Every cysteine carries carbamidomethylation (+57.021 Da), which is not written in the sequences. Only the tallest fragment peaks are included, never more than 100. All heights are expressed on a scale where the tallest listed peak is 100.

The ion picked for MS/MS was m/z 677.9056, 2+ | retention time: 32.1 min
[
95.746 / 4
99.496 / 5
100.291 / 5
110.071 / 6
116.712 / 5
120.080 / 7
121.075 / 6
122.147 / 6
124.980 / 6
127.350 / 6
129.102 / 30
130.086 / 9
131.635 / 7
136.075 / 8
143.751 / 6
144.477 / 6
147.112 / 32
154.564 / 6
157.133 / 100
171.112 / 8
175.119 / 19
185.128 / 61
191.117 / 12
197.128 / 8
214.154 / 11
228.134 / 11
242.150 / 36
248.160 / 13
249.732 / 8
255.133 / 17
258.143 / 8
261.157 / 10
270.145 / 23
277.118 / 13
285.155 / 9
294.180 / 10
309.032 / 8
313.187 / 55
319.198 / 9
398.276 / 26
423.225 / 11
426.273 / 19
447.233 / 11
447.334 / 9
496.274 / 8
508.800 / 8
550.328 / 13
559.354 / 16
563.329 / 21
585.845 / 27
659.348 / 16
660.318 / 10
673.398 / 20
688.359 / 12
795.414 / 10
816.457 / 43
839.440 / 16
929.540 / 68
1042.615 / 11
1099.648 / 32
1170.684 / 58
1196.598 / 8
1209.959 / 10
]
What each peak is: 129.10 y1-H2O | 130.09 y1-NH3 | 147.11 y1 | 157.13 a2 | 171.11 int GI | 185.13 b2 | 228.13 int NL | 242.15 int IAG | 285.16 int GNL | 313.19 b4 | 398.28 a5 | 426.27 b5 | 550.33 y10++ | 559.35 y5 | 585.85 y11++ | 673.40 y6 | 816.46 y7 | 929.54 y8 | 1042.62 y9 | 1099.65 y10 | 1170.68 y11
Matches:
* AIAGILE(me)NGNLKK: 90%
PTMs: methylation on E7
Formula: C60H107N17O18
Calculated monoisotopic mass: 1353.7980 Da
Precursor error: -1.0 ppm
Intensity explained: 63%
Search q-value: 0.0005
Order taken from the database: A1-I2, G9-K12

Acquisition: Sample: Prevotella intermedia ATCC 25611 = DSM 20706. Experimental condition: strain: ATCC 25611; medium: brain-heart infusion and tryptic soy broth with hemin, vitamin K and cysteine; time: 24 h growth. Peptides were generated by digestion with trypsin. Which instrument? Orbitrap Fusion Lumos.